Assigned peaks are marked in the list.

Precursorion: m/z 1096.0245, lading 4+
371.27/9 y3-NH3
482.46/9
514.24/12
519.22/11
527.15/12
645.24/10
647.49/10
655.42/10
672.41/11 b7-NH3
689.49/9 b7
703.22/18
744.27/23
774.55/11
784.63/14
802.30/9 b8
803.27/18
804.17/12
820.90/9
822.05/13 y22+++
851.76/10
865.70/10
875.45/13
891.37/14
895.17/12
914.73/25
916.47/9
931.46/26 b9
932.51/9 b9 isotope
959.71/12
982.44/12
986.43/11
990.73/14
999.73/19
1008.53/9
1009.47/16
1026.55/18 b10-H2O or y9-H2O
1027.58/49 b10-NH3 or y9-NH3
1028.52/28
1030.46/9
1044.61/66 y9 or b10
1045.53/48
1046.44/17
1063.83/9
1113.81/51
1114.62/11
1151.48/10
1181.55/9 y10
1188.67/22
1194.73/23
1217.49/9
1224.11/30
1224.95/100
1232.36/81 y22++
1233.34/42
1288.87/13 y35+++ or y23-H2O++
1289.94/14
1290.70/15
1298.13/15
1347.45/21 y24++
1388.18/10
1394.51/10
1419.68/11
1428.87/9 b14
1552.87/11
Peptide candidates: {"TTDVTGNIELPEGTEMVMPGDNTTM[+15.9949]SVHLIHPVAMEEQLK": "uncertain, 45%", "TTDVTGNIELPEGTEMVMPGDNTTMSVHLIHPVAM[+15.9949]EEQLK": "outside chance, 25%", "TTDVTGNIELPEGTEM[+15.9949]VMPGDNTTMSVHLIHPVAMEEQLK": "outside chance, 10%", "TTDVTGNIELPEGTEMVM[+15.9949]PGDNTTMSVHLIHPVAMEEQLK": "outside chance, 10%"}
Protein match: Elongation factor Tu (tuf, U1G9Y4)
Protein positions: 338-377
Organism: Cutibacterium granulosum

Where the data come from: The biological material was derived from Cutibacterium granulosum DSM 20700. The digesting enzyme was trypsin. Tandem mass spectra were obtained on Orbitrap Fusion Lumos by means of CID fragmentation. Fragment m/z values are accurate only to about 0.5.